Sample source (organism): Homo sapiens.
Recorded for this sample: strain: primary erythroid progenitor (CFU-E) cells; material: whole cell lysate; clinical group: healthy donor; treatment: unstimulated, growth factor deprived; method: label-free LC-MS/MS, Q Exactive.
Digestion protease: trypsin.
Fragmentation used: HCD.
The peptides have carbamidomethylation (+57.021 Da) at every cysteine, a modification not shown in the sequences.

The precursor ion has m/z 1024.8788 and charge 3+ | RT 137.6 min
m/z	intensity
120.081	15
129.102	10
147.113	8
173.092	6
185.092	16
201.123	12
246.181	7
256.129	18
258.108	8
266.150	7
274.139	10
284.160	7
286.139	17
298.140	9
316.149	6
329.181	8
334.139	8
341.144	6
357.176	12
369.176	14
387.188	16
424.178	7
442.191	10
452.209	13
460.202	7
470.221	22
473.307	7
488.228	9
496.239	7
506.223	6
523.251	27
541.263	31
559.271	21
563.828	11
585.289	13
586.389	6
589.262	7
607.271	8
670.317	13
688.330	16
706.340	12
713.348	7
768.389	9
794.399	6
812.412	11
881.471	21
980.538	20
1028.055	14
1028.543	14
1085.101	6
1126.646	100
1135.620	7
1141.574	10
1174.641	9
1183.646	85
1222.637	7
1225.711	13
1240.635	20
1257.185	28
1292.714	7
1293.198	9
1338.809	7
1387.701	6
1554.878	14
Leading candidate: ADVTTAFPTLGTDQVSELVPGKEELNIVK picked at isotope +1, 90%
Mods: none
Formula: C136H223N33O47
Share of listed intensity explained: 63%
Backbone bonds with an ion: 13 of 28
Protein: Eukaryotic translation initiation factor 2D (EIF2D, P41214)
Organism: Homo sapiens
Neutral mass: 3071.615 Da (M+1 peak)
Residues the ladder does not order: A1-V3, T5-A6, P8-L10, G11-V15, S16-E17, P20-E24, N26-I27
Peak identities: y1+ = 147.113, y2+ = 246.181, y4+ = 473.307, y5+ = 586.389, y10+ = 1126.646, y10++ = 563.828, y11+ = 1225.711, y12+ = 1338.809, y14+ = 1554.878, y19++ = 1028.055, y22++ = 1183.646, y23++ = 1257.185, b3+ = 286.139, b4+ = 387.188, b6+ = 559.271, b7+ = 706.340, y1-H2O+ = 129.102, y22-H2O++ = 1174.641, b4-H2O+ = 369.176, b5-H2O+ = 470.221, b6-H2O+ = 541.263, b7-H2O+ = 688.330, TA internal = 173.092, VT internal = 201.123, TTA-H2O internal = 256.129, TTA internal = 274.139, DVT-H2O internal = 298.140, DVT internal = 316.149, ELN internal = 357.176, PTLGTD internal = 585.289, immonium F = 120.081